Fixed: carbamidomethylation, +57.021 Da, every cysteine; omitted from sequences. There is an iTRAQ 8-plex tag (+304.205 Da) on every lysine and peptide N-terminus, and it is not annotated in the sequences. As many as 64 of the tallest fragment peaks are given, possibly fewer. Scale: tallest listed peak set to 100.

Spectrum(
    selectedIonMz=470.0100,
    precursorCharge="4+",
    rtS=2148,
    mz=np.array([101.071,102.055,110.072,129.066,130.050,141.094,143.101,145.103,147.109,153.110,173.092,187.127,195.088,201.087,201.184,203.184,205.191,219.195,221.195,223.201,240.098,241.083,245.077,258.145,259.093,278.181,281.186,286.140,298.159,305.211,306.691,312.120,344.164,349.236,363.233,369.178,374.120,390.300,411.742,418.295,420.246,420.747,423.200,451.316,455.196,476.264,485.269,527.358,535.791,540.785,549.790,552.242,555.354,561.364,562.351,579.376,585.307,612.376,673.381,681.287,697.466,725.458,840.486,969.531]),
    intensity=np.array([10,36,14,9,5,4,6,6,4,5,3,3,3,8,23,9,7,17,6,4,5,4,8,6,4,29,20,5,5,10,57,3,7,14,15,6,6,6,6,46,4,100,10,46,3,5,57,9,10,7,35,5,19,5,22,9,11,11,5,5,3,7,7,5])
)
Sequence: LHGLDEEAEQK
Confidence: 99%
PTMs: only the fixed ones
Chemical formula: C67[13C]14H133N21[15N]2O27
Calculated mass: 1876.0152 Da
Share of listed intensity explained: 76%
Backbone bonds with an ion: 10 of 10
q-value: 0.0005
Neutral mass: 1876.011 Da
Order not shown by the fragments: none
Fragment annotation: 101.071 is imm. Q; 102.055 is imm. E; 110.072 is imm. H; 173.092 is int(EA-CO); 195.088 is int(HG); 201.087 is int(EA); 241.083 is int(EE-H2O); 245.077 is int(DE); 259.093 is int(EE); 278.181 is b2++; 286.140 is int(GLD); 305.211 is cleaved tag; 306.691 is b3++; 363.233 is b4++; 374.120 is int(DEE); 390.300 is a1+; 411.742 is b5-H2O++; 418.295 is b1+; 420.747 is b5++; 423.200 is int(HGLD); 451.316 is y1+; 476.264 is b6-H2O++; 485.269 is b6++; 527.358 is a2+; 540.785 is b7-H2O++; 549.790 is b7++; 555.354 is b2+; 561.364 is y2-H2O+; 562.351 is y2-NH3+; 579.376 is y2+; 585.307 is b8++; 612.376 is b3+; 697.466 is a4+; 725.458 is b4+; 840.486 is b5+; 969.531 is b6+

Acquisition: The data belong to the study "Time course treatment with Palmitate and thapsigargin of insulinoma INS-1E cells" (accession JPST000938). Material from Rattus rattus was analysed. Sample conditions: material: INS-1E insulinoma cells; strain: INS-1E. Peptides were produced with trypsin as the protease. The spectra come from LTQ Orbitrap Velos, and fragmentation was by HCD.